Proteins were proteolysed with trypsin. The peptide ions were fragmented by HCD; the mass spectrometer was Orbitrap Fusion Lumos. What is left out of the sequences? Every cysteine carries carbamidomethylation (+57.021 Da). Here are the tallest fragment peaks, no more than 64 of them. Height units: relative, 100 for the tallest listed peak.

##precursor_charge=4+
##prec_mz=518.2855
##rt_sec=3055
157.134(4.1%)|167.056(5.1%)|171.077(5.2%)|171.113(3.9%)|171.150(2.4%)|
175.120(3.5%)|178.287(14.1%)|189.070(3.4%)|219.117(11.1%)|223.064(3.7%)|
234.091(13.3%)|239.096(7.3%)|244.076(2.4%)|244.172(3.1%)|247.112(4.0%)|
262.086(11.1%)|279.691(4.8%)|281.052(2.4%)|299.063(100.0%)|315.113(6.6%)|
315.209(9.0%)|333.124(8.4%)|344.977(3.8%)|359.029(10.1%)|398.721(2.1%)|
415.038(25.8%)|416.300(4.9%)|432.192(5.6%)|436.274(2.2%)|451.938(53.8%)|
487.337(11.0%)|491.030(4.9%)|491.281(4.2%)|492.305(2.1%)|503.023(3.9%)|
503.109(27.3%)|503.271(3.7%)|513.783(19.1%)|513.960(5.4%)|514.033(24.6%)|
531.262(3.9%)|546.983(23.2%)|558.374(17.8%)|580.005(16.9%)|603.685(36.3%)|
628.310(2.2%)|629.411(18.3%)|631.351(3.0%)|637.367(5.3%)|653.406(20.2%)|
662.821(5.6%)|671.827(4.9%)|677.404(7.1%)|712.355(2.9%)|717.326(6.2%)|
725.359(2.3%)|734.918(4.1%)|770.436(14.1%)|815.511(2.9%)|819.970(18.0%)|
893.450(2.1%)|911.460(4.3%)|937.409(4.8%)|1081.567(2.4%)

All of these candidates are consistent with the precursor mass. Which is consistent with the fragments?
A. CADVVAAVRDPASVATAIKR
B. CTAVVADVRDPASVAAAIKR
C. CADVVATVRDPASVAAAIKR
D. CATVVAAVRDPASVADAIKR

Chosen: B (CTAVVADVRDPASVAAAIKR). The number of matched b and y ions is 5 for A, 27 for B, 16 for C and 14 for D.

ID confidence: 0.99
What each peak is:
ion	m/z
y1	175.120
y3	416.300
y4	487.337
y4 2+	244.172
y5	558.374
y5 2+	279.691
y6	629.411
y6 2+	315.209
y8	815.511
y10 2+	492.305
y13 2+	677.404
y13 3+	451.938
y14 2+	734.918
y15 2+	770.436
y15 3+	513.960
y16 2+	819.970
y16 3+	546.983
y17 3+	580.005
y18 3+	603.685
y19 3+	637.367
b2	262.086
b3	333.124
b4	432.192
b5	531.262
b7	717.326
b12 2+	628.310
b13 2+	671.827
b2-H2O	244.076
b3-H2O	315.113
b13-H2O 2+	662.821
b14-H2O 2+	712.355
a2	234.091
p-H2O 4+	513.783
p-NH3 4+	514.033
internal-AV	171.113